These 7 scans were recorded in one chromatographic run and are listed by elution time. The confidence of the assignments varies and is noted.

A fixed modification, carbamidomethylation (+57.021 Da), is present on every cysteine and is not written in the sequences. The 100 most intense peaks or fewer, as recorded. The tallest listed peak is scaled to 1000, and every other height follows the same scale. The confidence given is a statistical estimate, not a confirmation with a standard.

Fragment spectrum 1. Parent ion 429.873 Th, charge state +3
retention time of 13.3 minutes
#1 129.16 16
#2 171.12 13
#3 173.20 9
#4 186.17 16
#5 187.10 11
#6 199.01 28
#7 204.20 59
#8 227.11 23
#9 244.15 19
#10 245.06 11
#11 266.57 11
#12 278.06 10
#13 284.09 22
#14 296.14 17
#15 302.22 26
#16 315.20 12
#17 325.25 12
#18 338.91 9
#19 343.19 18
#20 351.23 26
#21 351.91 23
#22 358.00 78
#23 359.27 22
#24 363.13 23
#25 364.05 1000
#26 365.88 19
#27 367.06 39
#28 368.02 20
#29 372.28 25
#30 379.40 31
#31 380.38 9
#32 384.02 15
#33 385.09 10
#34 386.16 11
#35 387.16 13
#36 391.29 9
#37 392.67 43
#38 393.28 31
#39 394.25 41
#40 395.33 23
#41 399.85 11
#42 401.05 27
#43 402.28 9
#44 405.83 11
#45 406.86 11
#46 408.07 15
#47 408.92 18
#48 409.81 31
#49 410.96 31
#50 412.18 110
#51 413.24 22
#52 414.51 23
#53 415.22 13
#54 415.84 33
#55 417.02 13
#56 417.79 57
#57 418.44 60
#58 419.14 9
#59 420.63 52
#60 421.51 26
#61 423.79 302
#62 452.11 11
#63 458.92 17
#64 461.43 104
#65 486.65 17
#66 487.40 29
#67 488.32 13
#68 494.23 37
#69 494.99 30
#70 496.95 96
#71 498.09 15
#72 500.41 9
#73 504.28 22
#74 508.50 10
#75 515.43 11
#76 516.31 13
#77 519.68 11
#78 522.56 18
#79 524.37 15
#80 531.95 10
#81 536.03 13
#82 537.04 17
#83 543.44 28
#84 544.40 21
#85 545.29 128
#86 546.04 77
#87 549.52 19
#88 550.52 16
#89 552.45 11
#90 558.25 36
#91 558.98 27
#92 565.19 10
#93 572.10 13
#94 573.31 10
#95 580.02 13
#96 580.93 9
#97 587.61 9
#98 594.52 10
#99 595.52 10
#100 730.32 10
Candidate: ES(-18.01)PAHPEADGAPK 65% / E(-18.01)SPAHPEADGAPK 25%
The doubt is over which residue is modified.
Marked peaks (first sequence): 199.01 is b(2), 364.05 is y(11)^3, 367.06 is b(4), 372.28 is y(4), 423.79 is prec-18^3, 461.43 is y(9)^2, 496.95 is y(10)^2, 504.28 is b(5), 545.29 is y(11)^2, 558.25 is y(6)

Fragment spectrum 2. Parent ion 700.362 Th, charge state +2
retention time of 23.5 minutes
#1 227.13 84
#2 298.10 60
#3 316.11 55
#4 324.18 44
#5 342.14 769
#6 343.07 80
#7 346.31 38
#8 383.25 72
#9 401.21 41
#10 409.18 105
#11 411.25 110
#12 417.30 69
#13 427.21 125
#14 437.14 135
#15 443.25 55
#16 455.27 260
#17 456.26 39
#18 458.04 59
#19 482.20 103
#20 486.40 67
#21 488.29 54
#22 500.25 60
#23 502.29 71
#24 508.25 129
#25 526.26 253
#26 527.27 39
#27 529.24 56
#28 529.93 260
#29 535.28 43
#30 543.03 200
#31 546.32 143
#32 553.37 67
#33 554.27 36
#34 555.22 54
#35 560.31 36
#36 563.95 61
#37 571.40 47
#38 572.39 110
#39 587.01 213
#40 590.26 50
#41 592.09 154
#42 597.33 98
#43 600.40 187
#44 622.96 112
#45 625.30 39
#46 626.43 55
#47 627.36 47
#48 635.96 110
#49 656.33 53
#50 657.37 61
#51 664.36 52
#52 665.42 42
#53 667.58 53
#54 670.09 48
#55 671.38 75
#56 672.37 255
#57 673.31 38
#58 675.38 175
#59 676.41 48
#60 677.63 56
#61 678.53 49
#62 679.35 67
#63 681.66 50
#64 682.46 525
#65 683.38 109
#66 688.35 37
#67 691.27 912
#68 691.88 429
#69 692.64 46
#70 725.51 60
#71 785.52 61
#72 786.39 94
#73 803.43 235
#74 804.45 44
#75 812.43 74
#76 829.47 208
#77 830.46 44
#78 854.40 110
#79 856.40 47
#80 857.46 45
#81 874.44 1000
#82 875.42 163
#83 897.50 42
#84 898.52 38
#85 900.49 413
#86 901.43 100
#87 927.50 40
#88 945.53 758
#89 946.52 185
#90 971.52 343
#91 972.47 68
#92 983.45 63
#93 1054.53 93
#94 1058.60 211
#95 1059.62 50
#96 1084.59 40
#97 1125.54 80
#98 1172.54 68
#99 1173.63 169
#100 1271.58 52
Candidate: (+26.02)-EADLAAQEEAAKK 80%
Marked peaks: 227.13 is b(2), 324.18 is b(3)-18, 342.14 is b(3), 346.31 is y(3), 417.30 is y(4), 427.21 is a(4), 437.14 is b(4)-18, 455.27 is b(4), 456.26 is b(4) 13C, 508.25 is b(5)-18, 526.26 is b(5), 527.27 is b(5) 13C, 529.93 is y(10)^2, 546.32 is y(5), 597.33 is b(6), 622.96 is y(12)^2, 657.37 is y(6)-18, 675.38 is y(6), 676.41 is y(6) 13C, 691.27 is prec-18^2, 785.52 is y(7)-18, 786.39 is y(7)-17, 803.43 is y(7), 804.45 is y(7) 13C, 854.40 is b(8), 856.40 is y(8)-18, 874.44 is y(8), 875.42 is y(8) 13C, 927.50 is y(9)-18, 945.53 is y(9), 946.52 is y(9) 13C, 983.45 is b(9), 1054.53 is b(10), 1058.60 is y(10), 1059.62 is y(10) 13C, 1125.54 is b(11), 1173.63 is y(11)

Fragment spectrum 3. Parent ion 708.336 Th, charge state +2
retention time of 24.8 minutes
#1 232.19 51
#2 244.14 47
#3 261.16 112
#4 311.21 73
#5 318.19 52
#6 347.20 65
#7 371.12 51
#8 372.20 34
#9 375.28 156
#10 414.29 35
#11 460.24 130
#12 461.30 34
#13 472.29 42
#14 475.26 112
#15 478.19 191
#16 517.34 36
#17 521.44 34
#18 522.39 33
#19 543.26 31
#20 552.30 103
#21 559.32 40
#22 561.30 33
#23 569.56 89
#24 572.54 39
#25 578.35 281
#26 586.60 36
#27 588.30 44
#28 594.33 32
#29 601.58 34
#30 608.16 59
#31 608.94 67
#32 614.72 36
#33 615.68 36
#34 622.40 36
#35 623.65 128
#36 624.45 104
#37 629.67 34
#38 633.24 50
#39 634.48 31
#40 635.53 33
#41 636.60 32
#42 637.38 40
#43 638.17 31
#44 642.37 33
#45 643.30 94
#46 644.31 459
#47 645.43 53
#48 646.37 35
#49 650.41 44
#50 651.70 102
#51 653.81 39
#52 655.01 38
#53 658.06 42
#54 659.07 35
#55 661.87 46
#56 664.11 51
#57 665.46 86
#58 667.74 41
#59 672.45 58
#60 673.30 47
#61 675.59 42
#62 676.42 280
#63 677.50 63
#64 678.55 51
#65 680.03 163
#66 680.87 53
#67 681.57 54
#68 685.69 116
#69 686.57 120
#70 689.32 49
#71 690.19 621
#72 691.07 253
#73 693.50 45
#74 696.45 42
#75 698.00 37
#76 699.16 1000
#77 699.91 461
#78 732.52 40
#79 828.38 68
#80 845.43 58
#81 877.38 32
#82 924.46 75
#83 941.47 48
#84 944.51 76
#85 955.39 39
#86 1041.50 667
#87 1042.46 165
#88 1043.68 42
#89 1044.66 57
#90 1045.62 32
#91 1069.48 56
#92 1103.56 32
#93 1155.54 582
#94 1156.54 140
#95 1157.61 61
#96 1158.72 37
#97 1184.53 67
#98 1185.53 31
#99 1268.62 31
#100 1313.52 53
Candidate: LM(+15.99)NPD(-18.01)GTTLQDGR 85%
Marked peaks: 232.19 is y(2), 261.16 is b(2), 375.28 is b(3), 472.29 is b(4), 475.26 is y(4), 552.30 is b(5)-17, 578.35 is y(11)^2, 588.30 is y(5), 651.70 is y(12)^2, 672.45 is y(6)-17, 689.32 is y(6), 699.16 is prec-18^2, 828.38 is b(8), 924.46 is b(9)-17, 941.47 is b(9), 944.51 is y(9), 1041.50 is y(10), 1042.46 is y(10) 13C, 1069.48 is b(10), 1155.54 is y(11), 1156.54 is y(11) 13C, 1184.53 is b(11), 1185.53 is b(11) 13C

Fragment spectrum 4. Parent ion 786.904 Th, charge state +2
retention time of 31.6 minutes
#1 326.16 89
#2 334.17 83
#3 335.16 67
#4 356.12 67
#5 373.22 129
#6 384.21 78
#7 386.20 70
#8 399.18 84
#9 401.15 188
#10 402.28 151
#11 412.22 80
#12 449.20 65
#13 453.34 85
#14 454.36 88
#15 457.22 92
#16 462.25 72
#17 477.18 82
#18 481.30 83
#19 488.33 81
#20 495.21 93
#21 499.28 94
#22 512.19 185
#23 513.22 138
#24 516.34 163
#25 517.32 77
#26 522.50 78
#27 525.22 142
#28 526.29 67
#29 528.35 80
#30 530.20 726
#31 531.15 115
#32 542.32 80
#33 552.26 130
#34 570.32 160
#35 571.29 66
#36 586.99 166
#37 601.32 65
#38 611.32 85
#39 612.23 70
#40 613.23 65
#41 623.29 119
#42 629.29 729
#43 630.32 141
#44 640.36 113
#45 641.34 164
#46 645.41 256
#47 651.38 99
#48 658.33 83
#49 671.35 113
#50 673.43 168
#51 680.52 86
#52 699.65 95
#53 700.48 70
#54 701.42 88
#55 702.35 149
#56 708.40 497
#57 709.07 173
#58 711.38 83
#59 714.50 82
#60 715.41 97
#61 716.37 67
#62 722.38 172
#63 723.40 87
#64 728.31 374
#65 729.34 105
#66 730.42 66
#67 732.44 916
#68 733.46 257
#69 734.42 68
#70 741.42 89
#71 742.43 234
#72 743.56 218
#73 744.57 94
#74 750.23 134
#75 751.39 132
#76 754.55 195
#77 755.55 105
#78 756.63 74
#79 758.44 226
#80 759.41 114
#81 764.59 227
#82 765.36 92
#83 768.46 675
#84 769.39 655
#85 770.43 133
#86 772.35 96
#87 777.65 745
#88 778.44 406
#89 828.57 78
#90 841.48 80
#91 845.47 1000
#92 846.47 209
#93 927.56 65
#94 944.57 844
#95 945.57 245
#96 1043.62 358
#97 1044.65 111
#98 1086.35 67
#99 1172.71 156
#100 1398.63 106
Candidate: (+42.01)-DNEEVVLSENKVR 75%
Marked peaks: 373.22 is a(3), 401.15 is b(3), 402.28 is y(3), 499.28 is y(4)-17, 512.19 is b(4)-18, 516.34 is y(4), 522.50 is y(9)^2, 530.20 is b(4), 531.15 is b(4) 13C, 586.99 is y(10)^2, 601.32 is a(5), 611.32 is b(5)-18, 629.29 is b(5), 630.32 is b(5) 13C, 645.41 is y(5), 651.38 is y(11)^2, 708.40 is y(12)^2, 711.38 is b(6)-17, 715.41 is y(6)-17, 728.31 is b(6), 729.34 is b(6) 13C, 732.44 is y(6), 733.46 is y(6) 13C, 777.65 is prec-18^2, 828.57 is y(7)-17, 841.48 is b(7), 845.47 is y(7), 846.47 is y(7) 13C, 927.56 is y(8)-17, 944.57 is y(8), 945.57 is y(8) 13C, 1043.62 is y(9), 1044.65 is y(9) 13C, 1172.71 is y(10), 1398.63 is b(12)

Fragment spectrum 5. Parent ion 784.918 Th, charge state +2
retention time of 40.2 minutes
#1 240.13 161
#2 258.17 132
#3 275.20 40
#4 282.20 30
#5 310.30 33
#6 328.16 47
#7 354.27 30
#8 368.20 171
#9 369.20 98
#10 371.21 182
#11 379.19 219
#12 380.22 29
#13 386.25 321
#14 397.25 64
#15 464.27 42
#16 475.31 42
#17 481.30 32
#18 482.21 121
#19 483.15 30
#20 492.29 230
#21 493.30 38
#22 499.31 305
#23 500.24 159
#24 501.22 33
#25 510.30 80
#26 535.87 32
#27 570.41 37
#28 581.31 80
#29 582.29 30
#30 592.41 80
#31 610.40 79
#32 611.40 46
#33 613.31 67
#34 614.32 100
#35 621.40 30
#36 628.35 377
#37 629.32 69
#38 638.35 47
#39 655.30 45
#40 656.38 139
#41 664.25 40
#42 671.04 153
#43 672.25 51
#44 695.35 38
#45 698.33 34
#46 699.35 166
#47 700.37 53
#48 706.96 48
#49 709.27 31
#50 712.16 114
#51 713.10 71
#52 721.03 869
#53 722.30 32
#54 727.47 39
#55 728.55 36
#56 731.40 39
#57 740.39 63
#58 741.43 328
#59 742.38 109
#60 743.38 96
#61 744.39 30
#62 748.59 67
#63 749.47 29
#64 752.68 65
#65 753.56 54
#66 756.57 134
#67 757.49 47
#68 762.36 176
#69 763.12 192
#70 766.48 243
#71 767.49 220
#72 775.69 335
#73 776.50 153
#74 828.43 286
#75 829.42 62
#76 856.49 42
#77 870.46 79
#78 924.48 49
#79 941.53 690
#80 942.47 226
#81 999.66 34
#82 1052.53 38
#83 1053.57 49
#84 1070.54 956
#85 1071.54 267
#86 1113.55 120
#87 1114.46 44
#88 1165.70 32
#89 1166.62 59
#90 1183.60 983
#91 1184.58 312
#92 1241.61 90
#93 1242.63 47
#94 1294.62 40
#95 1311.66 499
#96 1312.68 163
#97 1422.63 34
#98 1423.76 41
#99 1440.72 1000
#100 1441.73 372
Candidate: not identified

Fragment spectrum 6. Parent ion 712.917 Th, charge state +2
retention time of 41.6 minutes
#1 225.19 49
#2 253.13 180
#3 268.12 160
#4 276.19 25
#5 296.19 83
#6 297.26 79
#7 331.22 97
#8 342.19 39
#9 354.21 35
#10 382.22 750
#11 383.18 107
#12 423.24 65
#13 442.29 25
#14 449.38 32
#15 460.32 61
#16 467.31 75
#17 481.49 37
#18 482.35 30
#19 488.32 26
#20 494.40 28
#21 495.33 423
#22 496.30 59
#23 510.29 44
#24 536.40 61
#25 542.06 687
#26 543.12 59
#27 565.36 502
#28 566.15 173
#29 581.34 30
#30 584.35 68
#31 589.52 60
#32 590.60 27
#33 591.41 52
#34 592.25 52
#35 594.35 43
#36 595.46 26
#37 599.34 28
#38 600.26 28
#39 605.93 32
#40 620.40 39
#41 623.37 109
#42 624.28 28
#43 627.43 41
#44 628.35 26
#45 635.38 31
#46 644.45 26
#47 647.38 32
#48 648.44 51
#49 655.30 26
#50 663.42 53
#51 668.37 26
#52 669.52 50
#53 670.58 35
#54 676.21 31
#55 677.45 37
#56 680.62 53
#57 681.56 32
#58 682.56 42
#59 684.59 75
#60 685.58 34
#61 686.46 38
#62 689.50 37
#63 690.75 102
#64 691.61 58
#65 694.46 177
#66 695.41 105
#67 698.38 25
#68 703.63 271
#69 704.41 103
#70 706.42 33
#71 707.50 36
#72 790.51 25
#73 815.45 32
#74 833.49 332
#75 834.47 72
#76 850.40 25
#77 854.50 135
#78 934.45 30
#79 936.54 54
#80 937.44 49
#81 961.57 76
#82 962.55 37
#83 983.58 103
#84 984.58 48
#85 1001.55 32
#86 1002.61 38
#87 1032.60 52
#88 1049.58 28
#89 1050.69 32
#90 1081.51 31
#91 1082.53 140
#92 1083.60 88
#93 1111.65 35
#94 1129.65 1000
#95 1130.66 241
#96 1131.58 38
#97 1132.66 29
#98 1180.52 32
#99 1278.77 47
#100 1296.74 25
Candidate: (+42.01)-GPVPAKPTVLFEK 85%
Marked peaks: 268.12 is a(3), 276.19 is y(2), 296.19 is b(3), 423.24 is y(3), 536.40 is y(4), 565.36 is y(10)^2, 635.38 is y(5), 689.50 is b(7), 703.63 is prec-18^2, 790.51 is b(8), 815.45 is y(7)-18, 833.49 is y(7), 834.47 is y(7) 13C, 961.57 is y(8), 962.55 is y(8) 13C, 1002.61 is b(10), 1032.60 is y(9), 1111.65 is y(10)-18, 1129.65 is y(10), 1130.66 is y(10) 13C, 1278.77 is b(12)

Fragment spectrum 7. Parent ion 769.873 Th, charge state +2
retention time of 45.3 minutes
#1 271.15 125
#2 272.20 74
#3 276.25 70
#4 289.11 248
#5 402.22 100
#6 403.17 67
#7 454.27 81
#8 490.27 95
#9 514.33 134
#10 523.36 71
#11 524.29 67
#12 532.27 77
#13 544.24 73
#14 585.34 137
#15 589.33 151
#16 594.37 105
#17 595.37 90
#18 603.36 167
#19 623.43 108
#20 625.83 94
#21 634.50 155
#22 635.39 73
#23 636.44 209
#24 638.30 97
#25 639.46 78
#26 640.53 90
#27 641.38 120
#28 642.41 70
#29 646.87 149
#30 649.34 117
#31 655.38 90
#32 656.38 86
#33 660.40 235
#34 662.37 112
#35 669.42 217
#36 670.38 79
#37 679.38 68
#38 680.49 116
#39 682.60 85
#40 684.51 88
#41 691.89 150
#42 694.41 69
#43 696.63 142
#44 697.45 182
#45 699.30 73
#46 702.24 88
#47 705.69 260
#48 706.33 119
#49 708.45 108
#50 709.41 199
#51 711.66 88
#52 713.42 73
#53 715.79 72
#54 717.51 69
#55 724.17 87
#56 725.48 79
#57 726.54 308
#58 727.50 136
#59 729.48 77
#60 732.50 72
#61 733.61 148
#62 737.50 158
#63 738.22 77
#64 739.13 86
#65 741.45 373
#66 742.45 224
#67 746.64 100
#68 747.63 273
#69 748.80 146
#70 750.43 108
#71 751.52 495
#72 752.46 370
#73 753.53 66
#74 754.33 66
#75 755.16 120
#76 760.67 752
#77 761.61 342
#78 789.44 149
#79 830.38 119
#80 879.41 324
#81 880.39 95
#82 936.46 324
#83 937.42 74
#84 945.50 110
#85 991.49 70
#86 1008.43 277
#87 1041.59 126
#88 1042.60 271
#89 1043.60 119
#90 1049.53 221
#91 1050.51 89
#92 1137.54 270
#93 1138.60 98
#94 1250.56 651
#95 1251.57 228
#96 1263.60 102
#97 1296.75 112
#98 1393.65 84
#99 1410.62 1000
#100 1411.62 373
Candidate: none found

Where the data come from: Conditions of this sample: run type: standard; material: synthetic tryptic peptide pool. The peptide ions were fragmented by CID; the mass spectrometer was Orbitrap Fusion ETD. MS2 resolution: low (0.5 m/z tolerance). Sample: chemically synthesised peptides.